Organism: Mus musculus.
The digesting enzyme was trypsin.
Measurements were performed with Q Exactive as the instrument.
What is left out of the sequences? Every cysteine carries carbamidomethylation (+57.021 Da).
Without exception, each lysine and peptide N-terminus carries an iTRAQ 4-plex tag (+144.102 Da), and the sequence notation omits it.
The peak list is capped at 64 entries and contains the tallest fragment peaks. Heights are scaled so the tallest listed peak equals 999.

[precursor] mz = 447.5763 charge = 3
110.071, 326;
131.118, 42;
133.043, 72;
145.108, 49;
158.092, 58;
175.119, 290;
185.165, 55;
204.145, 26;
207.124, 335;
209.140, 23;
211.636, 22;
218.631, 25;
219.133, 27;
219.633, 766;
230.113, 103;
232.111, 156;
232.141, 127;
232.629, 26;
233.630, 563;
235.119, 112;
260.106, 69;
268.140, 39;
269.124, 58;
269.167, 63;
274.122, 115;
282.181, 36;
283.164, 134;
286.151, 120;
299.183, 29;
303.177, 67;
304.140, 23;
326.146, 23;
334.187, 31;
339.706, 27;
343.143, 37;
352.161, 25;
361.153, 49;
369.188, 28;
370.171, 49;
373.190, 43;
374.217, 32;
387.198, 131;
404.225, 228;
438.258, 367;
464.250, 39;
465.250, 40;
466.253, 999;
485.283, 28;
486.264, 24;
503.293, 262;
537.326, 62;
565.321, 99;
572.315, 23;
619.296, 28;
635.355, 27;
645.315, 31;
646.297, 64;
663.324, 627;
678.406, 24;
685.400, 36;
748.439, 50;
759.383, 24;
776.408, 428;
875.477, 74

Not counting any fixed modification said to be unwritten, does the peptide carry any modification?
No modification to report.

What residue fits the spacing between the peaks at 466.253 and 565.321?
The two peaks differ by 99.068; this matches valine (V), residue mass 99.068.

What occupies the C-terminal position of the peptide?
R, that is, arginine.

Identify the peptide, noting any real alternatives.
SPHVLCVTQR [confident, 99%]

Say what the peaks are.
b3 = 466.253, y5 = 663.324, b3++ = 233.630, y6 = 776.408, a3 = 438.258, internal-PH-CO = 207.124, Imm-H = 110.071, y1 = 175.119, y4 = 503.293, y3 = 404.225, internal-CV-CO = 232.111, b4++ = 283.164, y3-NH3 = 387.198, b1 = 232.141, y2-NH3 = 286.151, internal-LC = 274.122, internal-PH = 235.119, internal-TQ = 230.113, b4 = 565.321, y7 = 875.477, Imm-C(cam) = 133.043, internal-CV = 260.106, y2 = 303.177, y5-NH3 = 646.297, a4 = 537.326, y1-NH3 = 158.092, internal-CVT = 361.153, whole tag = 145.108, internal-VLC = 373.190, internal-CVT-H2O = 343.143, y5-H2O = 645.315, internal-PHV = 334.187, y4-H2O = 485.283, b5++ = 339.706, a1 = 204.145, b5 = 678.406, y6-NH3 = 759.383, y4-NH3 = 486.264